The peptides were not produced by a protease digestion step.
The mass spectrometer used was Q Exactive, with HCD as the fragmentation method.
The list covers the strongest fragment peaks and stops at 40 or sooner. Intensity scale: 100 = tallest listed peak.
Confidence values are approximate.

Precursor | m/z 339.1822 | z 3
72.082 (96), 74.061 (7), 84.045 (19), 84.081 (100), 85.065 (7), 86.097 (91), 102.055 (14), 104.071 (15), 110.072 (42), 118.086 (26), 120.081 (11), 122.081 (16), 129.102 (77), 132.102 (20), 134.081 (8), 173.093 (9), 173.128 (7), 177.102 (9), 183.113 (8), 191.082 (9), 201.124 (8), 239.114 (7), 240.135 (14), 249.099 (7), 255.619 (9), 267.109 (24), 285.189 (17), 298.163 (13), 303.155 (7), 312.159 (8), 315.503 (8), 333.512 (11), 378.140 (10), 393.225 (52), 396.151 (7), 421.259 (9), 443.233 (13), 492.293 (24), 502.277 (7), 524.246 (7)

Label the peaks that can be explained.
393.225 y3 +FRA
492.293 y4 +V
267.109 b2 +HE
396.151 b3 +E
524.246 b4 +K
312.159 b5 2+ +V
249.099 b2-H2O
378.140 b3-H2O
303.155 b5-H2O 2+
239.114 a2
72.082 V immonium
84.045 E-H2O immonium
84.081 K-NH3 immonium
102.055 E immonium
110.072 H immonium
120.081 F immonium

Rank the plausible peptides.
HEEKVFRA
Estimated confidence: 99%
Alternatives: none found

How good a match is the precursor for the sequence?
That is an error of +0.1 ppm, since the calculated m/z is 339.1822.

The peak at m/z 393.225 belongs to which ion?
The peak at m/z 393.225 is assigned to y3, which represents the last 3 residues (FRA), charge 1+.